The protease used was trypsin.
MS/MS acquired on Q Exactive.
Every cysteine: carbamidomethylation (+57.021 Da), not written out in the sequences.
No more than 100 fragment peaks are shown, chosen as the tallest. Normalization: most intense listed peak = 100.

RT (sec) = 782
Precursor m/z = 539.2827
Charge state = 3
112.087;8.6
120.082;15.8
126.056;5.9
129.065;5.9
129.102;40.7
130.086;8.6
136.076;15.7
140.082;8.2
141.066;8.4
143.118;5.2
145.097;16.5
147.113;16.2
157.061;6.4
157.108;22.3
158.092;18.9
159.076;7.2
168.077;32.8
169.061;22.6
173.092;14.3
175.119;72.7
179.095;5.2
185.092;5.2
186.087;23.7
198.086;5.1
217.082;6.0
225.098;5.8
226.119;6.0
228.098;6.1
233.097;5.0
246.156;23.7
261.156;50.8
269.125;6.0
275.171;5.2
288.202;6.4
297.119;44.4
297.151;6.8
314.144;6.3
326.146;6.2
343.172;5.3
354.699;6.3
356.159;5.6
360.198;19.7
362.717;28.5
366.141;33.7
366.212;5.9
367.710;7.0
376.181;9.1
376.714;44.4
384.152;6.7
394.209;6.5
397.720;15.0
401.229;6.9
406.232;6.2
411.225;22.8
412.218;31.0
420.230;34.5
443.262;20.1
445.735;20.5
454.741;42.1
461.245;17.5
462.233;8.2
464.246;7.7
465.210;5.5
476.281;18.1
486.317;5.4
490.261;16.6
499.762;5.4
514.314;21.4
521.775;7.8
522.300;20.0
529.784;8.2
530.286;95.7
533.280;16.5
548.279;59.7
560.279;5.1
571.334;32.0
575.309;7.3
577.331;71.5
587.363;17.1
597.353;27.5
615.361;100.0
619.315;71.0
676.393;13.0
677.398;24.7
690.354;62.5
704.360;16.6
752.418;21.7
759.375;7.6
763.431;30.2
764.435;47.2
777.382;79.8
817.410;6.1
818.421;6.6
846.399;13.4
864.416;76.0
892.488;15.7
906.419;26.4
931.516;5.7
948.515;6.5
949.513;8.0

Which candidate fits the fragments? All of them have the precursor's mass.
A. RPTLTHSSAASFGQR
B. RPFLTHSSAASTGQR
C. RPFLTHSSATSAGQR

Answer: B
Matched b and y ions stand at 2 for A, 14 for B and 12 for C.

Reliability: 99%
Fragment assignments:
ion	m/z
imm(R-NH3)	112.09
imm(F)	120.08
SA-H2O internal	141.07
y1-H2O	157.11
y1-NH3	158.09
SA internal	159.08
y1	175.12
GQ internal	186.09
HS internal	225.10
THS internal	326.15
y3-NH3	343.17
y3	360.20
b6-H2O++	367.71
b6++	376.71
b3	401.23
b7-H2O++	411.23
b7++	420.23
b8-H2O++	454.74
y4	461.25
a4	486.32
b9-H2O++	490.26
b4	514.31
prec-H2O+++	533.28
y5	548.28
a5	587.36
b5-H2O	597.35
b5	615.36
y6	619.32
y7	690.35
b6	752.42
y8-H2O	759.38
y8	777.38
y9-H2O	846.40
y9	864.42